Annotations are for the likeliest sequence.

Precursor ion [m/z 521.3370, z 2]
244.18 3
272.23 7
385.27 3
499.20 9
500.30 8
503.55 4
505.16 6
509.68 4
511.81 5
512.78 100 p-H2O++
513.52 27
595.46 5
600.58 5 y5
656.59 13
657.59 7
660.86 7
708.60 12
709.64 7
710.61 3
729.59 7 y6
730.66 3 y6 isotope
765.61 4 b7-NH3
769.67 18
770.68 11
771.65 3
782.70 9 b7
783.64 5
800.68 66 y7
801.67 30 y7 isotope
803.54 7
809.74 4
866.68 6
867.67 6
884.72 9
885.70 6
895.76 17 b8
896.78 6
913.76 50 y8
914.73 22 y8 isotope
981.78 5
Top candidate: KIAENLLLK - high
Modifications: none | Formula: C48H88N12O13 | Explained intensity: 59% | Cleavages seen: 6 of 8 | Stretches of unproven order: N5-L7

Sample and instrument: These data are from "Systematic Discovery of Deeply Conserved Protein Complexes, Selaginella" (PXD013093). Material from Selaginella moellendorffii was analysed. enzyme=trypsin. MS/MS acquired on Orbitrap Fusion Lumos. The fragment scans are low resolution (about ±0.5 m/z).